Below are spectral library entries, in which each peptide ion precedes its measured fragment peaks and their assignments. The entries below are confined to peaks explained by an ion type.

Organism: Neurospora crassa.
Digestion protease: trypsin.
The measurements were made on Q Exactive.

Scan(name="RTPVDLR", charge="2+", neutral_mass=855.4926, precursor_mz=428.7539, Mz=[112.087, 157.109, 158.093, 175.120, 241.131, 258.156, 271.177, 288.204, 312.159, 426.284, 454.281, 484.290, 552.284, 569.306, 599.355], intensity=[10, 8, 16, 49, 5, 3, 11, 100, 5, 4, 4, 4, 7, 47, 6], annotation=["imm R-NH3", "y1-H2O", "y1-NH3", "y1", "b2-NH3", "b2", "y2-NH3", "y2", "internal PVD", "a4", "b4", "y4-H2O", "b5-NH3", "b5", "y5"])
Match probability: 98%